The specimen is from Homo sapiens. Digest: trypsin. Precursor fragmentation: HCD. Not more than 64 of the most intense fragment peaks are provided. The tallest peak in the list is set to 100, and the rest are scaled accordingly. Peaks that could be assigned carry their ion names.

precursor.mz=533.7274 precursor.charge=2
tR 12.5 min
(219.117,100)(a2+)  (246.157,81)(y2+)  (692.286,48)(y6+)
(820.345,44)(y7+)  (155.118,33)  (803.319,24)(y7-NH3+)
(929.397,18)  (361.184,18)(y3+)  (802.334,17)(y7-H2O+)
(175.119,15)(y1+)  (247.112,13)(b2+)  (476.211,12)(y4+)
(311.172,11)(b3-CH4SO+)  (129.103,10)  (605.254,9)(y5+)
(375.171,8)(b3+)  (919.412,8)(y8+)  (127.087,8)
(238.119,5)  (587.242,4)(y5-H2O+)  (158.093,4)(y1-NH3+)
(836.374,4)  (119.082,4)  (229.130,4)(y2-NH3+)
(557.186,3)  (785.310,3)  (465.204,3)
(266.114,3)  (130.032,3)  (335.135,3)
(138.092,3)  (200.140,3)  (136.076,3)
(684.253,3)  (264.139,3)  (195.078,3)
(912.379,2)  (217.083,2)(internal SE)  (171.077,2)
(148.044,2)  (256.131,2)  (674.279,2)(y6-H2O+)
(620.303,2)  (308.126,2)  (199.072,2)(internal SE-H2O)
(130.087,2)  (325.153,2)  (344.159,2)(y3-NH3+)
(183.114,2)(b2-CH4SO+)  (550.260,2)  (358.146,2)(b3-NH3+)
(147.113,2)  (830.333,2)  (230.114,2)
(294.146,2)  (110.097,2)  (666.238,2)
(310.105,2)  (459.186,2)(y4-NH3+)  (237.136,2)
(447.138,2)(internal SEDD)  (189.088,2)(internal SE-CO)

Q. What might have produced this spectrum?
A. M(ox)VQSEDDAR
Confidence in the match: very strong

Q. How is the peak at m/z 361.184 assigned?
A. m/z: 361.184 | Ion: y3+ | Description: the last 3 residues (DAR), charge 1+

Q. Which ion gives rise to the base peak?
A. m/z 219.117 corresponds to a2+, i.e. the first 2 residues (MV), charge 1+, minus CO.

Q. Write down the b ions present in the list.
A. b2 and b3.